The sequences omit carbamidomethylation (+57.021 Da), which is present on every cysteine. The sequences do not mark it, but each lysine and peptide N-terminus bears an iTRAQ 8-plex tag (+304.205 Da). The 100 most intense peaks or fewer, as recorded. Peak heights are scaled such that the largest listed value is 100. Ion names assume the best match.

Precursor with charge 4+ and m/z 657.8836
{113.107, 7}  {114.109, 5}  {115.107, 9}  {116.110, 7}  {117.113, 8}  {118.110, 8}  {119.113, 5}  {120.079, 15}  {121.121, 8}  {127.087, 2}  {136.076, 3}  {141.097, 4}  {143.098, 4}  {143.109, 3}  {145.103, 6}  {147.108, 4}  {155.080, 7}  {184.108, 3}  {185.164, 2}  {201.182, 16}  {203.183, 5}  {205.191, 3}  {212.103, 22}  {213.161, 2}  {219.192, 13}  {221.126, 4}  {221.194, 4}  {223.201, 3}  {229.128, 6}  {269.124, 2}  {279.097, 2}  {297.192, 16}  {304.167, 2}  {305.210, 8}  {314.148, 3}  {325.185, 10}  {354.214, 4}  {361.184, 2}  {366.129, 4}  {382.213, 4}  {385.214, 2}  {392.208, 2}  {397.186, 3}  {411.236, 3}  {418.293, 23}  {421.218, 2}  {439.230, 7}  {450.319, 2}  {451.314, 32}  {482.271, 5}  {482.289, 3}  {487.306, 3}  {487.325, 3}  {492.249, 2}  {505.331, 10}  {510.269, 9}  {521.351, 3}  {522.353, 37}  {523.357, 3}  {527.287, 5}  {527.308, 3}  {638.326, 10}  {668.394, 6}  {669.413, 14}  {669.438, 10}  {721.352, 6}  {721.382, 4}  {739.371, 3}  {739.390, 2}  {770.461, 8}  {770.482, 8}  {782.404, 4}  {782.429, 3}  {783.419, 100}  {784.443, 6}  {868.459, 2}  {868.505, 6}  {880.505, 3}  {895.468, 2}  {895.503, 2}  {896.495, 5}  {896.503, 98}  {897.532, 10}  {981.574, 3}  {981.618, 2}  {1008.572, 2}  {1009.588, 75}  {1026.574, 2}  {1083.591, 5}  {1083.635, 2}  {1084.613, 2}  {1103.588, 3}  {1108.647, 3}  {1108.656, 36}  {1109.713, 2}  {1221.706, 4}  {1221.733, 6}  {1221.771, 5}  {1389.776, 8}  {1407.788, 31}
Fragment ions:
113.107	reporter
114.109	reporter
115.107	reporter
116.110	reporter
117.113	reporter
118.110	reporter
119.113	reporter
121.121	reporter
127.087	int PG-CO
136.076	imm(Y)
155.080	int PG
185.164	int IV-CO
212.103	int PGG
213.161	int IV
279.097	int YD
305.210	tag ion
325.185	int LPGG
366.129	int SYD
418.293	b1+
439.230	int PGGLGG
451.314	y1+
487.325	b2-H2O+
505.331	b2+
522.353	y2+
523.357	y2+ M+1
668.394	b3+
669.413	y3+
770.461	y4+
783.419	b4+
868.505	a5+
880.505	y5-H2O+
896.503	b5+
1008.572	y7-H2O+
1009.588	b6+
1026.574	y7+
1083.591	y8+
1108.656	b7+
1221.733	b8+
1389.776	y12-H2O+
1407.788	y12+
Leading candidate: LSYDLIVLPGGLGGAQTFAK (prob. 99%)
Precursor error: -3.6 ppm; Intensity explained: 70%; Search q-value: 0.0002

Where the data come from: Sample from Arachis hypogaea. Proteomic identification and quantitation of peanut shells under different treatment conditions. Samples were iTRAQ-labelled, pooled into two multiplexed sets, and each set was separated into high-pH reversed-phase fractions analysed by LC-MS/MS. Experimental condition: run type: fraction series; material: shell; extract: high-pH reversed-phase peptide fraction; itraq channels: mixed treatment conditions. Proteins were subjected to digestion with trypsin. Mass spectrometer: TripleTOF 5600.